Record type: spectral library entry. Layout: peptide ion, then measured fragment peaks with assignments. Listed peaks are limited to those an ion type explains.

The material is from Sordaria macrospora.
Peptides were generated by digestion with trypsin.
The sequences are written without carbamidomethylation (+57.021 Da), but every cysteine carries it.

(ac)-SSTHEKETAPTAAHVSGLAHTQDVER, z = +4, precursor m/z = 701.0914
x=199.106 | I=581 | ann=int. PT
x=209.103 | I=323 | ann=int. AH
x=237.134 | I=332 | ann=int. HV
x=403.230 | I=1860 | ann=y3
x=427.195 | I=447 | ann=a4
x=433.708 | I=621 | ann=y7-H2O(2+)
x=442.712 | I=1203 | ann=y7(2+)
x=455.187 | I=1394 | ann=b4
x=478.235 | I=861 | ann=y8(2+)
x=518.254 | I=1017 | ann=y4
x=584.232 | I=1538 | ann=b5
x=597.787 | I=628 | ann=y11-H2O(2+)
x=632.788 | I=398 | ann=b12-H2O(2+)
x=641.797 | I=295 | ann=b12(2+)
x=646.310 | I=1476 | ann=y5
x=647.322 | I=905 | ann=y12-H2O(2+)
x=694.319 | I=361 | ann=b6-H2O
x=696.838 | I=5023 | ann=precursor-NH3(4+)
x=712.324 | I=580 | ann=b6
x=745.839 | I=1133 | ann=b14(2+)
x=747.360 | I=5810 | ann=y6
x=795.375 | I=353 | ann=b15(2+)
x=795.894 | I=1056 | ann=y15(2+)
x=823.347 | I=327 | ann=b7-H2O
x=841.370 | I=430 | ann=b7
x=866.400 | I=501 | ann=y7-H2O
x=884.427 | I=2189 | ann=y7
x=886.431 | I=478 | ann=y17-NH3(2+)
x=942.417 | I=823 | ann=b8
x=955.452 | I=1854 | ann=y8
x=995.435 | I=1011 | ann=b9-H2O
x=1013.448 | I=2866 | ann=b9
x=1125.559 | I=507 | ann=y10
x=1212.590 | I=8381 | ann=y11
x=1311.658 | I=5493 | ann=y12
x=1353.617 | I=1306 | ann=b13
x=1448.713 | I=5429 | ann=y13
x=1519.751 | I=1057 | ann=y14
x=1691.839 | I=963 | ann=y16
x=1788.882 | I=10000 | ann=y17
x=1917.906 | I=4063 | ann=b19
Probability correct: 99%